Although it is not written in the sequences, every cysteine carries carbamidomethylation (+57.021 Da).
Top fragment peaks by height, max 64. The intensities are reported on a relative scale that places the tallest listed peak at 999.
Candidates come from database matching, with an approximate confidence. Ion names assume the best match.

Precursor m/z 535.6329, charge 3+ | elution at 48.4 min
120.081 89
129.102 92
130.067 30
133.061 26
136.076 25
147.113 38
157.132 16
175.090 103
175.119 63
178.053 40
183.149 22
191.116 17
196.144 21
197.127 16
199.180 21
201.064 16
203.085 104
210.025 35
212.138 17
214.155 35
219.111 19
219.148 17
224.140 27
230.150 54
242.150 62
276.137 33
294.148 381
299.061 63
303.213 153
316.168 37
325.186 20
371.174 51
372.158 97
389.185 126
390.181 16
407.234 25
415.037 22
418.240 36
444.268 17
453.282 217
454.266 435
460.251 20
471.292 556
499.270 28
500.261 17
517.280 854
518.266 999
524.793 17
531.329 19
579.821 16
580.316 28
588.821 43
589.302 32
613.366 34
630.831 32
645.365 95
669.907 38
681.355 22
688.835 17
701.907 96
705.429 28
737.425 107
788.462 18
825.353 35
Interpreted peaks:
- 175.090: a2
- 175.119: y1
- 203.085: b2
- 303.213: y2
- 316.168: b3
- 418.240: y3
- 524.793: y8(2+)
- 531.329: y4
- 579.821: y9-H2O(2+)
- 588.821: y9(2+)
- 613.366: y10-CH4SO(2+)
- 645.365: y10(2+)
- 669.907: y11-CH4SO(2+)
- 701.907: y11(2+)
- 705.429: y12-CH4SO(2+)
- 737.425: y12(2+)
- 788.462: y6
Candidate: MAILQIM(+15.99)KELN(+0.98)KR
Posterior probability: 99%
Mods: oxidation on M7 and deamidation on N11
Formula: C69H125N19O20S2
Theoretical neutral mass: 1603.8790 Da
Error: -1.3 ppm
Explained intensity: 17%
Bonds covered: 10 of 12
Protein: Transcription intermediary factor 1-beta (TRIM28, Q13263)
Position in protein: 297-309
Organism: Homo sapiens
Neutral mass: 1603.877 Da
Order taken from the database: I6-M7, K8-E9

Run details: Organism(s): Homo sapiens. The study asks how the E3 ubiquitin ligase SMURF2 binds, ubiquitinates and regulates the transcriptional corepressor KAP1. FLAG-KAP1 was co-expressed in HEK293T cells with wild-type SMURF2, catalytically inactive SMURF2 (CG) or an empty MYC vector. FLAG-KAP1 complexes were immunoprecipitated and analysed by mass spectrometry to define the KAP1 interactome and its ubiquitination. The sample: strain: HEK293T; material: cells; genotype: FLAG-KAP1 overexpression. Digestion enzyme: trypsin. Instrument and fragmentation method: Q Exactive, HCD.